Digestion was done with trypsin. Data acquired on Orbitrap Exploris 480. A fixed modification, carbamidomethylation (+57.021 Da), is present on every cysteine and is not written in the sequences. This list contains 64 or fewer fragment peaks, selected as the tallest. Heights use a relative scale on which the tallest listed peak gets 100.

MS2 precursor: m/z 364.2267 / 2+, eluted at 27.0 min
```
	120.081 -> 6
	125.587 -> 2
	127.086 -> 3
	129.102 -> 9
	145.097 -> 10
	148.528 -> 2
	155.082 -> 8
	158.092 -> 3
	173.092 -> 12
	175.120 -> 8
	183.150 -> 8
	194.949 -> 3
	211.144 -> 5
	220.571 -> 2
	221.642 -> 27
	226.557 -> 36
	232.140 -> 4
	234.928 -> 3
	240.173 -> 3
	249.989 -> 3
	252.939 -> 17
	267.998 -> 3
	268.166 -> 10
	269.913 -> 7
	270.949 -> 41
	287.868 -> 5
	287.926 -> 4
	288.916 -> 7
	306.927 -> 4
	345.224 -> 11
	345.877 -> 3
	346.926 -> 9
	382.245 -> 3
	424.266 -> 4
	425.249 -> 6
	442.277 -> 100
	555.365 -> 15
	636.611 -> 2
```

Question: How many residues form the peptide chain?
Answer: 7 amino acid residues.

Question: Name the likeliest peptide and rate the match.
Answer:
1. ATIPLGR (confident, 99%)

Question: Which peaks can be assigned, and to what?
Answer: 442.277 y4, 221.642 y4²⁺, 555.365 y5, 173.092 b2, 345.224 y3, 268.166 b3-H2O, 145.097 a2, 183.150 internal IP-CO, 175.120 y1, 155.082 b2-H2O, 425.249 y4-NH3, 211.144 internal IP, 424.266 y4-H2O, 232.140 y2, 158.092 y1-NH3

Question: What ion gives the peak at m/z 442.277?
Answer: Ion y4 is the peak at m/z 442.277: the last 4 residues (PLGR), charge 1+.

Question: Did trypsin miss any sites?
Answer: No missed cleavages.

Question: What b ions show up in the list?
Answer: b2.

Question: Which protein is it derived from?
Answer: NAD-binding protein (FOMPIDRAFT_152453, S8DQE6, Fomitopsis schrenkii), residues 245 to 251.